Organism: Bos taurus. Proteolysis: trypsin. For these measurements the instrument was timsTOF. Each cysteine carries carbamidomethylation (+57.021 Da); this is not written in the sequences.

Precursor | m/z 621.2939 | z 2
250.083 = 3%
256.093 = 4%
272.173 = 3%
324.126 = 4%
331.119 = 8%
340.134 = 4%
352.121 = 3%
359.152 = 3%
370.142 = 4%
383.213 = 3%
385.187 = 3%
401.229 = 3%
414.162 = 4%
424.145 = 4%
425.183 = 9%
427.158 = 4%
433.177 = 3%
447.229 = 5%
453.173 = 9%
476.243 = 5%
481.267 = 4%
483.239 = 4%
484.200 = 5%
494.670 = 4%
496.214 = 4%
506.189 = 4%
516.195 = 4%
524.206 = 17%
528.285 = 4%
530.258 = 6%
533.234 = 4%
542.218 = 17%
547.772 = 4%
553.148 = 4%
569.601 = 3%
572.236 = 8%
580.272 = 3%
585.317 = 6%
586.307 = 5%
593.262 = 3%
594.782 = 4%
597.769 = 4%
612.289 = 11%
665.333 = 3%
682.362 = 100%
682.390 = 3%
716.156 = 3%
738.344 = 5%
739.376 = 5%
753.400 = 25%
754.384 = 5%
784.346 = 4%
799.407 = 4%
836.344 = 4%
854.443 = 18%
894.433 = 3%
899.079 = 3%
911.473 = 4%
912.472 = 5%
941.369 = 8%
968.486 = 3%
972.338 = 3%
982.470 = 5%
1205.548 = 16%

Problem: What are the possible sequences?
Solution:
1. EGSGGTAPGQGAPR (firm)

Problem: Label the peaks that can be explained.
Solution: b3-H2O (256.093) | y2 (272.173) | b4 (331.119) | b5-H2O (370.142) | y10-H2O++ (447.229) | y11-NH3++ (476.243) | y5 (528.285) | b7-H2O (542.218) | y13-H2O++ (547.772) | y6 (585.317) | parent-H2O++ (612.289) | y7-NH3 (665.333) | y7 (682.362) | y8 (753.400) | y9 (854.443) | y10-NH3 (894.433) | y10 (911.473) | y11 (968.486)

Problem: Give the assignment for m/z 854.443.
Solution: The peak at m/z 854.443 is assigned to y9, which represents the last 9 residues (TAPGQGAPR), charge 1+.